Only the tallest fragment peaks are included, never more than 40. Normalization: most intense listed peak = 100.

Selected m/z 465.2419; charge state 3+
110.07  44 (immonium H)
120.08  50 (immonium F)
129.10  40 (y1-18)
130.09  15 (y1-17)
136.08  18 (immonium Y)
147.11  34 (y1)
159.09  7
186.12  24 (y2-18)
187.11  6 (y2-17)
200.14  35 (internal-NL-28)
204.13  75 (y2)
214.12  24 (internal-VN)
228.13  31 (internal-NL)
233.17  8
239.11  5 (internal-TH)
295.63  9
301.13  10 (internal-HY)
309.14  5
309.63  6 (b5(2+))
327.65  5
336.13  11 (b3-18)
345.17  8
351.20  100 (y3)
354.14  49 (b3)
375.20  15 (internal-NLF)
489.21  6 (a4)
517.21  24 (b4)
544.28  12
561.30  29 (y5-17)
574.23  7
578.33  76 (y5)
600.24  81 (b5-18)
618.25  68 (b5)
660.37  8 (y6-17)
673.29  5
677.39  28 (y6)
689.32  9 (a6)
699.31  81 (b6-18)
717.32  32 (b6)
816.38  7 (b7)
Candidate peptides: {"DTHYTVVNLFGK": "high, 99%"}
Mods: none; Elemental formula: C64H96N16O19; Theoretical neutral mass: 1392.7038 Da; Bond coverage: 8 of 11; Protein: Titin isoform X1 (ttn.1, A0AC58GHJ4); Position in protein: 25514-25525; Measured neutral mass: 1392.704 Da

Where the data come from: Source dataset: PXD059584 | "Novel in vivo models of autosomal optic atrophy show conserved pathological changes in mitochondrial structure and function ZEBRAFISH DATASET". Organism(s): Danio rerio. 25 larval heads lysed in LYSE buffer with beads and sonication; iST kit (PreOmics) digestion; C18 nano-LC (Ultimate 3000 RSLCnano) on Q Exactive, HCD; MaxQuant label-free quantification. Sample details: material: larval heads. The proteins were cleaved with trypsin. MS instrument: Q Exactive. Fragment m/z values are singly charged equivalents where a charge could be assigned, and as recorded otherwise.